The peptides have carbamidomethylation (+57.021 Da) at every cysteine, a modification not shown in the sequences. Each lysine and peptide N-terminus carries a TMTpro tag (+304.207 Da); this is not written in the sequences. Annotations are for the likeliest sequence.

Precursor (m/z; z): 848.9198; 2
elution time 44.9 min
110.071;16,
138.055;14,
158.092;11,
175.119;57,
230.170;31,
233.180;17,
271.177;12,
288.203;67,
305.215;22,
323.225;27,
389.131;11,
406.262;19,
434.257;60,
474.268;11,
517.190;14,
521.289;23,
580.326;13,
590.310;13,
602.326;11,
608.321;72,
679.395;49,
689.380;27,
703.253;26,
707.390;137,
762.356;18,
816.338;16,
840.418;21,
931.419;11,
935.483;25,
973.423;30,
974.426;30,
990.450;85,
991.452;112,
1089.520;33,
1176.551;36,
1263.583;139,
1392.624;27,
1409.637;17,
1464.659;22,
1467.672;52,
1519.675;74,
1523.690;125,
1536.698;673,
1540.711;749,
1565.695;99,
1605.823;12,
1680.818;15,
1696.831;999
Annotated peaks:
y(1): 175.119
y(2): 288.203
y(4): 474.268
y(5): 602.326
y(6): 762.356
y(8): 990.450
y(9): 1089.520
y(10): 1176.551
y(11): 1263.583
b(1): 434.257
b(2): 521.289
b(3): 608.321
b(4): 707.390
b(6): 935.483
b(10): 1409.637
y(1)-NH3: 158.092
y(2)-NH3: 271.177
y(8)-NH3: 973.423
b(3)-H2O: 590.310
b(4)-H2O: 689.380
a(1): 406.262
a(3): 580.326
a(4): 679.395
prec: 1696.831
PMC internal: 389.131
PMCQ internal: 517.190
PMCQGE internal: 703.253
tag ion: 305.215
y(8)-NH3 iso1: 974.426
Putative peptide: ESSVPMCQGELR 99%
Mods: only the fixed ones; Monoisotopic mass: 1695.8245 Da; Explained intensity: 49%; Backbone bonds with an ion: 9 of 11; Neutral mass: 1695.825 Da; Order not shown by the fragments: P5-M6, G9-E10

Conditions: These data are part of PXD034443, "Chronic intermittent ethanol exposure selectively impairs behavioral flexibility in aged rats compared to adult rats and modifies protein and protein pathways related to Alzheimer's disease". Organism: Rattus norvegicus. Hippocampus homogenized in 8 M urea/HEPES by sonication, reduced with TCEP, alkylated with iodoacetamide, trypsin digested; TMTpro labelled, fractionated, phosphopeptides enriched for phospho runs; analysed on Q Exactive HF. Experimental condition: material: hippocampus; time: young adult (8 weeks old at start); tmt mix: ethanol gavage and water gavage rats; fraction: 13. Digestion was done with trypsin. Mass spectrometer: Q Exactive HF.